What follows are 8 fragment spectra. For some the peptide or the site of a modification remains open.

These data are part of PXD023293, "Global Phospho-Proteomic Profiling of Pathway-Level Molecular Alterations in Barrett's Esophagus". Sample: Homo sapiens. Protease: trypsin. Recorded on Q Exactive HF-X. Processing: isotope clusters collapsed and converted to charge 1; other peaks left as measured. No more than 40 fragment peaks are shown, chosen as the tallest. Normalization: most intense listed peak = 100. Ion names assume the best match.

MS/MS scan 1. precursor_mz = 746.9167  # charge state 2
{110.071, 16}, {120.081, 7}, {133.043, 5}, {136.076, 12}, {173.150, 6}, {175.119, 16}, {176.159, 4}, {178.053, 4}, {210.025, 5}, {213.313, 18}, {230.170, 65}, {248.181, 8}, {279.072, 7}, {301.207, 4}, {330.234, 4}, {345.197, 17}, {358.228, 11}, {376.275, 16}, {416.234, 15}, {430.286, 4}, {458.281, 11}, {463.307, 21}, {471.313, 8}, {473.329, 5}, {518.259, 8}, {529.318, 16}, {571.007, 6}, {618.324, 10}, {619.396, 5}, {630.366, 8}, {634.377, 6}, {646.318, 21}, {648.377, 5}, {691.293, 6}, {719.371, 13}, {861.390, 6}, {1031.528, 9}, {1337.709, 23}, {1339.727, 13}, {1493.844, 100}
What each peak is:
m/z 230.17: whole tag
m/z 301.21: b1+
m/z 376.28: y1+
m/z 416.23: b2+
m/z 463.31: y2+
m/z 529.32: b3+
Match: [TMT6plex]-ADLEGSLDSK[TMT6plex] (probable, 90%)
Chemical formula: C58[13C]8H111N13[15N]2O23
Monoisotopic mass: 1491.8186 Da
Intensity explained: 25%

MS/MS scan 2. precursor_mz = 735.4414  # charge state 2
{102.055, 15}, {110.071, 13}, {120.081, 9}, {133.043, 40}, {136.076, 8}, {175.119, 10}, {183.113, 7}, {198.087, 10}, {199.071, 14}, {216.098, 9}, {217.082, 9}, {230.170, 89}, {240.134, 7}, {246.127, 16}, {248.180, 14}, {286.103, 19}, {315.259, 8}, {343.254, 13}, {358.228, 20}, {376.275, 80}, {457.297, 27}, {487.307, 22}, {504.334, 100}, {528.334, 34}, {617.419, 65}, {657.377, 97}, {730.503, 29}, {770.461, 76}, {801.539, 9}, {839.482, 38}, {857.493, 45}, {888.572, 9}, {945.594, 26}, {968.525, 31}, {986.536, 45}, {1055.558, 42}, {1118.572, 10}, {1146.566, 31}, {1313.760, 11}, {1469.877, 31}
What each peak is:
m/z 136.08: imm(Y)
m/z 230.17: whole tag
m/z 315.26: a1+
m/z 343.25: b1+
m/z 376.28: y1+
m/z 1469.88: precursor+
Match: [TMT6plex]-LWSYLTTK[TMT6plex] (possible, 55%); else other (possible, 45%)

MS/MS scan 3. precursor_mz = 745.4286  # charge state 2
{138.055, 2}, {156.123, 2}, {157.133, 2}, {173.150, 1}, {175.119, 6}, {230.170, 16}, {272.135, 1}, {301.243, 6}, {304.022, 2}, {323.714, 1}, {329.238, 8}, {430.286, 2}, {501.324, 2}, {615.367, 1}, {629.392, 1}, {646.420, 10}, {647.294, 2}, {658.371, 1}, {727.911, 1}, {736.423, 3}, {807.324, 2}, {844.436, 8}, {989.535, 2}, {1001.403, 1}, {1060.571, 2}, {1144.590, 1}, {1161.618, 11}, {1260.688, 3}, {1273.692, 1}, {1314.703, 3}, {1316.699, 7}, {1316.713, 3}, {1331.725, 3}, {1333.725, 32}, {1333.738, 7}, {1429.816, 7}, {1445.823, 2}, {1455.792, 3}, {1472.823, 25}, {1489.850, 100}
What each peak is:
m/z 175.12: y1+
m/z 230.17: whole tag
m/z 272.14: y2-NH3+
m/z 301.24: a1+
m/z 329.24: b1+
m/z 430.29: b2+
m/z 501.32: b3+
m/z 615.37: b4+
m/z 629.39: y3-NH3+
m/z 646.42: y3+
m/z 658.37: b8++
m/z 736.42: precursor-H2O++
m/z 844.44: b6+
m/z 989.54: y6+
m/z 1060.57: y7+
m/z 1144.59: y8-NH3+
m/z 1161.62: y8+
m/z 1489.85: precursor+
Match: [TMT6plex]-VTANNDK[TMT6plex]NR (confident, 99%)
Chemical formula: C56[13C]8H110N18[15N]2O20
Monoisotopic mass: 1488.8414 Da
Intensity explained: 62%

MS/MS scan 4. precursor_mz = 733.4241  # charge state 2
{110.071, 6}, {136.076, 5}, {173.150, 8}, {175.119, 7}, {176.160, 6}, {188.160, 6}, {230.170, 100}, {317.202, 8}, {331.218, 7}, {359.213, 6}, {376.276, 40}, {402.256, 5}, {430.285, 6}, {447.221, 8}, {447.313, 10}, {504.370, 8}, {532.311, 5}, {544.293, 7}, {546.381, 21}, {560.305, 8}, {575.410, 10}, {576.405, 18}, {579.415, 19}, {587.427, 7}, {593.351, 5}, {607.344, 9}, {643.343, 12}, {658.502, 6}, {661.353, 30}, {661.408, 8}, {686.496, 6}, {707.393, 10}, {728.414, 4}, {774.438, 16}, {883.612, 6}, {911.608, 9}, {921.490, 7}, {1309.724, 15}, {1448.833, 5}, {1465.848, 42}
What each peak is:
m/z 230.17: whole tag
m/z 331.22: a1+
m/z 359.21: b1+
m/z 376.28: y1+
m/z 402.26: a2+
m/z 544.29: b3+
m/z 728.41: b5+
m/z 1465.85: precursor+
Match: [TMT6plex]-EANLAASFGK[TMT6plex] (probable, 90%)
Chemical formula: C60[13C]8H110N14[15N]2O19
Monoisotopic mass: 1464.8342 Da
Intensity explained: 41%

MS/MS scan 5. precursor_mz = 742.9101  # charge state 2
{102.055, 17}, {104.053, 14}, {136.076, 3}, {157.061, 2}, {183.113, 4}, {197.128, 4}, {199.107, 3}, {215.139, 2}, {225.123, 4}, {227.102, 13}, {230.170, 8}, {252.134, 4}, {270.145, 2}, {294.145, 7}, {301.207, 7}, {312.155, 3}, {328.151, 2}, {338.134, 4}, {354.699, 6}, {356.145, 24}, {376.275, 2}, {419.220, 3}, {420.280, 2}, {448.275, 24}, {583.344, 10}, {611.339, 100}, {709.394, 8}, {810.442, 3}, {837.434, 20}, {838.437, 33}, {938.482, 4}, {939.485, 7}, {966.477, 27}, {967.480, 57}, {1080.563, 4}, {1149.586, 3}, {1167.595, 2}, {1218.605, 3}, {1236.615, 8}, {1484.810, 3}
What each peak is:
m/z 230.17: whole tag
m/z 376.28: y1+
m/z 1484.81: precursor+
Match: [TMT6plex]-WWTC[Carbamidomethyl]FVK[TMT6plex] (possible, 60%); else other (possible, 40%)

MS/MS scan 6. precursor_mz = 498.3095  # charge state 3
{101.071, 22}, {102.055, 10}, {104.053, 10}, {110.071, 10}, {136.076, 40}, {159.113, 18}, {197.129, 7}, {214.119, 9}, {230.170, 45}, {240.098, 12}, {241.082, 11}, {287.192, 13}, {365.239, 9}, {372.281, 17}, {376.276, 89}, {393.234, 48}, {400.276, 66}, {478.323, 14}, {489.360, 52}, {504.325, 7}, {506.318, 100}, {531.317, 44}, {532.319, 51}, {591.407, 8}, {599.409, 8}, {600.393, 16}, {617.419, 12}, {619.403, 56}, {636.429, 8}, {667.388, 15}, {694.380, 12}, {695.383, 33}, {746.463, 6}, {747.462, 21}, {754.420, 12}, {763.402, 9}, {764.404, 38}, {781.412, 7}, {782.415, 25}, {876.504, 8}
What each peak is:
m/z 101.07: imm(Q)
m/z 102.06: imm(E)
m/z 136.08: imm(Y)
m/z 230.17: whole tag
m/z 365.24: a1+
m/z 376.28: y1+
m/z 393.23: b1+
m/z 478.32: a2+
m/z 489.36: y2+
m/z 506.32: b2+
m/z 591.41: a3+
m/z 599.41: y3-H2O+
m/z 600.39: y3-NH3+
m/z 617.42: y3+
m/z 619.40: b3+
m/z 746.46: y4+
m/z 747.46: b4+
m/z 876.50: b5+
Match: [TMT6plex]-YLLQEQLK[TMT6plex] (confident, 99%)
Chemical formula: C64[13C]8H119N13[15N]2O18
Monoisotopic mass: 1491.9067 Da
Intensity explained: 57%

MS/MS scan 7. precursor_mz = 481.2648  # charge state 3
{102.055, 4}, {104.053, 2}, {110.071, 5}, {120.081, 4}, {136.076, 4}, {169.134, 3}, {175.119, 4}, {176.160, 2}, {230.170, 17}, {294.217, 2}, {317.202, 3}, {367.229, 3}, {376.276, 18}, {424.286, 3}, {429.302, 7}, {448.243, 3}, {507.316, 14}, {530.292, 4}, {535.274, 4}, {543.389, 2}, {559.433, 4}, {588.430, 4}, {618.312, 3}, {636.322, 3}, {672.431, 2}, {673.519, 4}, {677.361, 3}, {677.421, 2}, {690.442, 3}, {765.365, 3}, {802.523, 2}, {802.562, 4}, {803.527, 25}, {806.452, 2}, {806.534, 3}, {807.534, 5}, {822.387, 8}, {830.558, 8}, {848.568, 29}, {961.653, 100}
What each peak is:
m/z 102.06: imm(E)
m/z 104.05: imm(M)
m/z 230.17: whole tag
m/z 317.20: b1+
m/z 376.28: y1+
m/z 448.24: b2+
m/z 507.32: y2+
m/z 535.27: b3+
m/z 618.31: b4-H2O+
m/z 636.32: b4+
m/z 677.42: y4+
m/z 765.37: b5+
m/z 822.39: b6+
Match: [TMT6plex]-SMSTEGLMK[TMT6plex] (confident, 99%)
Chemical formula: C55[13C]8H110N12[15N]2O19S2
Monoisotopic mass: 1440.7722 Da
Intensity explained: 26%

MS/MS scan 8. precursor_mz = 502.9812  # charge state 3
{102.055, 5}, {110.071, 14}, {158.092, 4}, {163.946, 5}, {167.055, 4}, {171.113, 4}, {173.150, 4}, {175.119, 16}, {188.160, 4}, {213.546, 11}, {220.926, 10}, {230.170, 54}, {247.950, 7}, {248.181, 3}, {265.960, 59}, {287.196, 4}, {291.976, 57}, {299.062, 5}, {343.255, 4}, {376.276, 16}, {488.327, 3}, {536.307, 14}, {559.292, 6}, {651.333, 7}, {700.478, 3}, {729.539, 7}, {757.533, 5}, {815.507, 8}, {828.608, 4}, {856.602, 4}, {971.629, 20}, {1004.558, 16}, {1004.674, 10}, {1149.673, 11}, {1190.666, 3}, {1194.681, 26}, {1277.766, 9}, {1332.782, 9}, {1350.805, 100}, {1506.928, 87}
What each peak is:
m/z 230.17: whole tag
m/z 376.28: y1+
m/z 536.31: y2+
m/z 651.33: y3+
m/z 729.54: a3+
m/z 757.53: b3+
m/z 828.61: a4+
m/z 856.60: b4+
m/z 971.63: b5+
m/z 1506.93: precursor+
Match: [TMT6plex]-GK[TMT6plex]LVDC[Carbamidomethyl]K[TMT6plex] (probable, 90%)
Chemical formula: C58[13C]12H122N13[15N]3O17S
Monoisotopic mass: 1505.9208 Da
Intensity explained: 34%